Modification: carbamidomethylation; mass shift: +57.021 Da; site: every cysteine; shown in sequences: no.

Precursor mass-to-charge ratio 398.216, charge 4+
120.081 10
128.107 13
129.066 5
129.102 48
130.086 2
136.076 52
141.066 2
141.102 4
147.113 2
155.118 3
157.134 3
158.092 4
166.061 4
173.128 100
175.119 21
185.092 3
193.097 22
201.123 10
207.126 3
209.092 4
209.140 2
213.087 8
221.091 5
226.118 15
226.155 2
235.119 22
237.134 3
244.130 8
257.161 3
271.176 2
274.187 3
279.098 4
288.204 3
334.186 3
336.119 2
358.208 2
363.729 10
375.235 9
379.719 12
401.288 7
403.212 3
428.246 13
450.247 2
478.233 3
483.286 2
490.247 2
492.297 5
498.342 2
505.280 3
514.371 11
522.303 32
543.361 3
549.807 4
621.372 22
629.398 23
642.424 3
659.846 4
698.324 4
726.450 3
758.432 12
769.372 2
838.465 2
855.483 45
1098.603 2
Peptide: SIAGYDKPHVFTVR
Confidence in the match: secure
Modifications: none
Bonds covered: 11 of 13
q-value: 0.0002
Organism: Treponema denticola
Explained peaks: immonium F 120.081, int AG 129.066, immonium Y 136.076, y1-NH3 158.092, a2 173.128, y1 175.119, int GY-CO 193.097, b2 201.123, int PH-CO 207.126, int HV-CO 209.140, int GY 221.091, int KP 226.155, int PH 235.119, int HV 237.134, int DK 244.130, y2-NH3 257.161, y2 274.187, int YD 279.098, int PHV 334.186, int GYD 336.119, y3-NH3 358.208, y3 375.235, y6++ 379.719, y7++ 428.246, y8-H2O++ 483.286, y8++ 492.297, y4-NH3 505.280, y4 522.303, y9++ 549.807, y5 621.372, y11++ 659.846, y6 758.432, y7-NH3 838.465, y7 855.483, y9 1098.603

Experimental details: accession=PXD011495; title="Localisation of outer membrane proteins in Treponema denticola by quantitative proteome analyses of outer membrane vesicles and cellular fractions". Sample organism: Treponema denticola ATCC 35405. Experimental condition: strain: ATCC 35405. The peptides result from digestion with trypsin. MS used: Q Exactive.